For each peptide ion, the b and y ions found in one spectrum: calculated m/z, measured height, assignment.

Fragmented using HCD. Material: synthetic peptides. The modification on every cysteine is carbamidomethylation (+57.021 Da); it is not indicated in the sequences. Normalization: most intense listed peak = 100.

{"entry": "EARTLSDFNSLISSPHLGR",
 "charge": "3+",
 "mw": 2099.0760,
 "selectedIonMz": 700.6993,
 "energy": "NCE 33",
 "data": [[175.1190,13,"y1"],[232.1404,9,"y2"],[241.6453,5,"y4²⁺"],[290.1717,11,"y5²⁺"],[333.6877,3,"y6²⁺"],[345.2245,6,"y3"],[357.1881,2,"b3"],[377.2037,6,"y7²⁺"],[387.1931,2,"b7²⁺"],[433.7458,5,"y8²⁺"],[458.2358,1,"b4"],[460.7273,4,"b8²⁺"],[482.2834,6,"y4"],[517.7487,10,"b9²⁺"],[561.2647,20,"b10²⁺"],[571.3198,7,"b5"],[579.3362,35,"y5"],[658.3519,5,"b6"],[666.3682,22,"y6"],[753.4002,100,"y7"],[773.3788,37,"b7"],[866.4843,65,"y8"],[920.4472,20,"b8"],[979.5684,12,"y9"],[1034.4901,12,"b9"],[1066.6003,9,"y10"],[1121.5222,22,"b10"],[1234.6062,14,"b11"]]}

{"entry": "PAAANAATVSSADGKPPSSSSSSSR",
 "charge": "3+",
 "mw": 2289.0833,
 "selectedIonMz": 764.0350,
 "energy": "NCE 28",
 "data": [[169.0972,17,"b2"],[240.1343,18,"b3"],[311.1714,13,"b4"],[425.2143,8,"b5"],[441.2016,5,"y9²⁺"],[489.7280,59,"y10²⁺"],[496.2514,8,"b6"],[567.2885,7,"b7"],[582.2862,9,"y12²⁺"],[668.3362,4,"b8"],[705.3546,5,"b16²⁺"],[762.3502,10,"y16²⁺"],[767.4046,4,"b9"],[811.8845,8,"y17²⁺"],[862.4083,24,"y18²⁺"],[881.3959,12,"y9"],[897.9269,19,"y19²⁺"],[933.4454,16,"y20²⁺"],[978.4487,100,"y10"],[990.4669,13,"y21²⁺"],[1025.9855,17,"y22²⁺"],[1061.5040,19,"y23²⁺"],[1097.0226,14,"y24²⁺"],[1127.5327,7,"b13"],[1312.6492,6,"b15"]]}

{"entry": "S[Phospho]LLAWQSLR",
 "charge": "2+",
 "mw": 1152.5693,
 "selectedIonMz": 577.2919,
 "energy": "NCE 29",
 "data": [[175.1190,4,"y1"],[281.0897,10,"b2"],[288.2030,2,"y2"],[345.1901,4,"y5²⁺"],[375.2350,11,"y3"],[394.1738,23,"b3"],[437.2507,5,"y7²⁺"],[465.2109,2,"b4"],[503.2936,20,"y4"],[689.3729,53,"y5"],[760.4100,100,"y6"],[873.4941,22,"y7"],[986.5782,1,"y8"]]}

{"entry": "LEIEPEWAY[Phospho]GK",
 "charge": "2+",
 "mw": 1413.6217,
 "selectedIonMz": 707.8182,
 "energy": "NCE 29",
 "data": [[147.1128,2,"y1"],[204.1343,3,"y2"],[243.1339,74,"b2"],[356.2180,17,"b3"],[447.1639,10,"y3"],[465.6915,32,"y7²⁺"],[485.2606,9,"b4"],[518.2010,13,"y4"],[586.7548,1,"y9²⁺"],[704.2803,15,"y5"],[833.3229,4,"y6"],[930.3757,100,"y7"],[1059.4183,9,"y8"],[1172.5023,22,"y9"],[1301.5449,2,"y10"]]}